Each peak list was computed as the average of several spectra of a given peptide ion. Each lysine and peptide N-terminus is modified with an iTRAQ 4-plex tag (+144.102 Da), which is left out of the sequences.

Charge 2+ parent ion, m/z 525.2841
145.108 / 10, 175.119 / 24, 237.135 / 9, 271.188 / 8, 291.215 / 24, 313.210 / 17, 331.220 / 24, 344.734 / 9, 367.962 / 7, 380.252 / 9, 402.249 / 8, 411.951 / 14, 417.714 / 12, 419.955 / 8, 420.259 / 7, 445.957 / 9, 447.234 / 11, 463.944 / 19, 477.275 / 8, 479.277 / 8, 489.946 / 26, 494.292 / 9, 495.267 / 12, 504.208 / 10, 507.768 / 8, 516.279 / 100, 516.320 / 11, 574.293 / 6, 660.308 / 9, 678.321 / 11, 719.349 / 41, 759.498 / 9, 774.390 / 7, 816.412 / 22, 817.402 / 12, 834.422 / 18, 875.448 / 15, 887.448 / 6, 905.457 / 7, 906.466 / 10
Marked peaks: y(1) +R 175.12 | y(2) +R 331.22 | y(7) 834.42 | y(7)++ 417.71 | b(6) 719.35 | b(7) +R 875.45 | y(2)-H2O 313.21 | y(7)-H2O 816.41 | y(7)-NH3 817.40 | parent-H2O++ 516.28 | internal PSFGD 504.21 | internal PSFGDR 660.31 | whole tag 145.11
Matches:
1. APSFGDRR (prob. 99%)
PTMs: only the fixed ones
Theoretical neutral mass: 1048.5536 Da
Explained intensity: 53%
Bond coverage: 3 of 7

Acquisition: Organism(s): Plasmodium falciparum. Fragmented by HCD.